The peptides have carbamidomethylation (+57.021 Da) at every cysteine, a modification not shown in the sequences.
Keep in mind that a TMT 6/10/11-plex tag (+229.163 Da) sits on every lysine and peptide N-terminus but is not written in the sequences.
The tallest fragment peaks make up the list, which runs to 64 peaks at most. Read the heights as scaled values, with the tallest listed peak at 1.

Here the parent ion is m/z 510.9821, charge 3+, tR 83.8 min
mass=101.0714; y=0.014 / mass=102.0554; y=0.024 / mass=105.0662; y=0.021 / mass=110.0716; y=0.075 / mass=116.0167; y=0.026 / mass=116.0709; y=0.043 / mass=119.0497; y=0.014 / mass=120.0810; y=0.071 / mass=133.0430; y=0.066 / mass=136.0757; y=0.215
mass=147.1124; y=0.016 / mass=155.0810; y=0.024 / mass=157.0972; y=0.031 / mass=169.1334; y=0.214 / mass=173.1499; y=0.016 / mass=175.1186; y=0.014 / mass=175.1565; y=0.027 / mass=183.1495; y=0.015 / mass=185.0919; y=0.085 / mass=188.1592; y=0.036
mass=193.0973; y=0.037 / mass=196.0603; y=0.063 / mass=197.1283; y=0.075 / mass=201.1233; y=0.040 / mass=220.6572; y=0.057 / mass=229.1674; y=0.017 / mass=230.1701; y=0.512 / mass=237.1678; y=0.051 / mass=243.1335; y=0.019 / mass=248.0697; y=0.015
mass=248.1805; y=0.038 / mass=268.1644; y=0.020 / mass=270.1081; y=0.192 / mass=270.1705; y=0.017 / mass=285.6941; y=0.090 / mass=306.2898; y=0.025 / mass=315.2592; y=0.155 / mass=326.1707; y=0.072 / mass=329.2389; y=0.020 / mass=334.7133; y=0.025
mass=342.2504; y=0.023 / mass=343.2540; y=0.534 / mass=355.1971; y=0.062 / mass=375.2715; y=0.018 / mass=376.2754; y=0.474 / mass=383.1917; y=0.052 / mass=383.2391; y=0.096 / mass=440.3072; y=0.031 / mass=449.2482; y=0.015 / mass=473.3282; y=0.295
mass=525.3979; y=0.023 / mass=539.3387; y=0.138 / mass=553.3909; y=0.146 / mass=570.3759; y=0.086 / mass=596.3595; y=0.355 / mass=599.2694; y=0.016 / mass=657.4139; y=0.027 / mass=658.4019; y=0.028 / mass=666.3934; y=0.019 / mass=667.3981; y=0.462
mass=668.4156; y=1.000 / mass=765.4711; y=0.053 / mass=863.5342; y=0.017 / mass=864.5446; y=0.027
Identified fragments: 136.0757: immonium Y | 169.1334: int PV-CO | 197.1283: int PV | 230.1701: intact tag | 268.1644: int PVA | 270.1705: y2 2+ | 315.2592: a1 | 326.1707: int PLD | 343.2540: b1 | 376.2754: y1 | 383.1917: int DPVA | 440.3072: b2 | 525.3979: a3 | 539.3387: y2 | 553.3909: b3 | 596.3595: y3 | 667.3981: y4 | 668.4156: b4 | 765.4711: b5 | 864.5446: b6
Possible peptides: {"IPLDPVAGYK": "99%"}
Calculated monoisotopic mass: 1529.9223 Da
Precursor error: +1.4 ppm
Protein: Alpha-2-HS-glycoprotein (AHSG, P12763)
Position in protein: 19-28
Organism: Bos taurus
Precursor neutral mass: 1529.924 Da
Residues whose order the peaks leave open: none

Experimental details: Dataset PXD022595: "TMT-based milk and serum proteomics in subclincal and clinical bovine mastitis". The material is from Bos taurus. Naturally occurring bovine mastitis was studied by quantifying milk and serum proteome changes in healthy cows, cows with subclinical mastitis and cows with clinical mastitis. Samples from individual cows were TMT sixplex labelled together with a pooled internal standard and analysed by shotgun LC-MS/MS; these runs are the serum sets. Sample details: material: serum. Cleaved with trypsin. Acquisition was done on Q Exactive.